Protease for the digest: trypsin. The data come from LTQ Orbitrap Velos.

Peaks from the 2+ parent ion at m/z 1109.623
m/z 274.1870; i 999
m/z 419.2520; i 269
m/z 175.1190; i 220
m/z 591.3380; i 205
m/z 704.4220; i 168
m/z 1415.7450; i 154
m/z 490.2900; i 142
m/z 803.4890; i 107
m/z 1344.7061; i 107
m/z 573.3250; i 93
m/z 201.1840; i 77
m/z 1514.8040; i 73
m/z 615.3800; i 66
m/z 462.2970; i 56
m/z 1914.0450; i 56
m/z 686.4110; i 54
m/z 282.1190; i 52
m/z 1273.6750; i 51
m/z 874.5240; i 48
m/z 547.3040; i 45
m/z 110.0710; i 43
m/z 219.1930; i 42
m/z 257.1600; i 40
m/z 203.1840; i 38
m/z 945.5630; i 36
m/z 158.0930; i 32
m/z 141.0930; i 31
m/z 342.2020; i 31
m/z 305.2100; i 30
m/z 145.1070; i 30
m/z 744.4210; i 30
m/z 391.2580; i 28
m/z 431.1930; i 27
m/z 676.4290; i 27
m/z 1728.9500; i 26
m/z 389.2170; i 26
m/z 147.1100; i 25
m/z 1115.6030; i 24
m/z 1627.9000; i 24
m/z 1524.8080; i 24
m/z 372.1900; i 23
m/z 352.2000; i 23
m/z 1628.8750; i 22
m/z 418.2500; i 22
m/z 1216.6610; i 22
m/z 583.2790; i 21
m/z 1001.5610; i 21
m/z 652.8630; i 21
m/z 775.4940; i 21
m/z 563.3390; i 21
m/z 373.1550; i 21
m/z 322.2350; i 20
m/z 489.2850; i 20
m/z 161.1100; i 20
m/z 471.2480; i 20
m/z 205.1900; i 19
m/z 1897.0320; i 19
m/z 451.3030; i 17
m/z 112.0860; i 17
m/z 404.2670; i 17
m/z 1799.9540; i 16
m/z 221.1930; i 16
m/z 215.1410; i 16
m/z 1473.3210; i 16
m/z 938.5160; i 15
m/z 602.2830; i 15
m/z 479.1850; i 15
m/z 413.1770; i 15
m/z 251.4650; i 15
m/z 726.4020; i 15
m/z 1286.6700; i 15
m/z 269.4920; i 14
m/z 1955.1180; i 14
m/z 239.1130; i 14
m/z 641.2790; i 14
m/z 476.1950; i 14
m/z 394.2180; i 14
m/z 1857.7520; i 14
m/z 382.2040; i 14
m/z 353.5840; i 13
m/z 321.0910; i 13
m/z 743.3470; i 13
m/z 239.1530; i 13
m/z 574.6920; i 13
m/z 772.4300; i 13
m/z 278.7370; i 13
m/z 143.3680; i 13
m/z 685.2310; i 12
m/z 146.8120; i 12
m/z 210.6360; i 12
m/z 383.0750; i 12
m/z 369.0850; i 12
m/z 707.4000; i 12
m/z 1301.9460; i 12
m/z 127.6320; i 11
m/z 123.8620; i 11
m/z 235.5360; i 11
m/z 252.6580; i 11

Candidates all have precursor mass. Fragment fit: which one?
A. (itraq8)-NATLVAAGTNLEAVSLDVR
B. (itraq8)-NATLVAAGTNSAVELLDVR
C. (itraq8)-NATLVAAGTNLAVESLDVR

(itraq8)-NATLVAAGTNSAVELLDVR, choice B.

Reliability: 99%
Annotation: y1 at 175.1190, y2 at 274.1870, y3 at 389.2170, y5 at 615.3800, y6 at 744.4210, y9 at 1001.5610, y10 at 1115.6030, y11 at 1216.6610, y12 at 1273.6750, y13 at 1344.7061, y14 at 1415.7450, y15 at 1514.8040, y16 at 1627.9000, y17 at 1728.9500, y18 at 1799.9540, b1 at 419.2520, b2 at 490.2900, b3 at 591.3380, b4 at 704.4220, b5 at 803.4890, b6 at 874.5240, b7 at 945.5630, y1-NH3 at 158.0930, y2-NH3 at 257.1600, y3-NH3 at 372.1900, y6-H2O at 726.4020, b3-H2O at 573.3250, b4-H2O at 686.4110, a1 at 391.2580, a2 at 462.2970, a3 at 563.3390, a4 at 676.4290, a5 at 775.4940, int VEL at 342.2020, imm. R-NH3 at 112.0860, tag ion at 305.2100